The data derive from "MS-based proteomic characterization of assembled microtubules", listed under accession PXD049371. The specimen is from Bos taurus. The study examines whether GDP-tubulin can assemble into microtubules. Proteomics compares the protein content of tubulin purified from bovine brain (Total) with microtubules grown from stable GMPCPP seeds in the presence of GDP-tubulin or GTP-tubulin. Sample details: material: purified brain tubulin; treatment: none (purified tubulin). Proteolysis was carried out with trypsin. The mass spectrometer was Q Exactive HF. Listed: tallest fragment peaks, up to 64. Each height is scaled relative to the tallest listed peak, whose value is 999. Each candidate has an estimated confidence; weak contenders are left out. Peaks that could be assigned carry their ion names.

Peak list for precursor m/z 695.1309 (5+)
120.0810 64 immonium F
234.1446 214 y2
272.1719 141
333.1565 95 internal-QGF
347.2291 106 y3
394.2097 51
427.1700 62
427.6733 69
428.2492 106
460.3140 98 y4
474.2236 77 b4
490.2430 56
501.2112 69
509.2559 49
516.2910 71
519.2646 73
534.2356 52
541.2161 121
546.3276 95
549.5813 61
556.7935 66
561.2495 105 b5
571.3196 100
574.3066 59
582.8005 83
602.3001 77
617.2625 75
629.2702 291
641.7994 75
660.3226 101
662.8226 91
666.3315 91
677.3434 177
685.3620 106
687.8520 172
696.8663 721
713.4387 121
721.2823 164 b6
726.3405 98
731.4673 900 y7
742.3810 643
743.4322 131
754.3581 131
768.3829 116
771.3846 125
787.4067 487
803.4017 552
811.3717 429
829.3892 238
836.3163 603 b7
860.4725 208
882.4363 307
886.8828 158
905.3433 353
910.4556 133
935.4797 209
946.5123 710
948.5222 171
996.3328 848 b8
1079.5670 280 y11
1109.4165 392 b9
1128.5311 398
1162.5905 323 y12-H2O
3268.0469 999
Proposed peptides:
1) KESESC(+57.02)DC(+57.02)LQGFQLTHSLGGGTGSGM(+15.99)GTLLISK (prob. 0.90)
Modified residues: carbamidomethylation on C6, carbamidomethylation on C8 and oxidation on M26 | Theoretical neutral mass: 3470.6116 Da | Intensity explained: 30% | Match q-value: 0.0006